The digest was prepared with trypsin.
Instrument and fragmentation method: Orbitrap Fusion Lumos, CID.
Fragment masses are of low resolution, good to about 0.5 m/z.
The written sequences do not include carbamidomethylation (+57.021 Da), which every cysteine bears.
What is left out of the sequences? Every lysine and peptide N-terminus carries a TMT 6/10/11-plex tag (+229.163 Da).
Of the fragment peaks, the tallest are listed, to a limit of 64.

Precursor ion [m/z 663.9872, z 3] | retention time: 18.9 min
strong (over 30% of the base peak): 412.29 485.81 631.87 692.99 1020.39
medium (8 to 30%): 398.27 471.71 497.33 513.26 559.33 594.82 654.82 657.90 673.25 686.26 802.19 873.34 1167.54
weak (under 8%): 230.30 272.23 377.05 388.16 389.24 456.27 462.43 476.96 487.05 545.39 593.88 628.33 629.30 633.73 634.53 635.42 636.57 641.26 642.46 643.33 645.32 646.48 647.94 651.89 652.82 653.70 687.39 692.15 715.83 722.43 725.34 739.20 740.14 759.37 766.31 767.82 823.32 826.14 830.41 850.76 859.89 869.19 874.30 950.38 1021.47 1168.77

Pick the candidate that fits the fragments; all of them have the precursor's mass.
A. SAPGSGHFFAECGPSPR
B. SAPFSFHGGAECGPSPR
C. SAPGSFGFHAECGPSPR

A, peptide SAPGSGHFFAECGPSPR.

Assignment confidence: 99%
Peak identities: 456.27 = y4+, 513.26 = y5+, 673.25 = y6+, 873.34 = y8+, 1020.39 = y9+, 1167.54 = y10+, 388.16 = b2+, 629.30 = b5+, 686.26 = b6+, 823.32 = b7+, 412.29 = b7++, 485.81 = b8++, 559.33 = b9++, 594.82 = b10++, 739.20 = b12++, 767.82 = b13++, 859.89 = b15++, 802.19 = y7+ or y15++, 657.90 = precursor-H2O+++, 687.39 = b6+ iso1, 874.30 = y8+ iso1, 1021.47 = y9+ iso1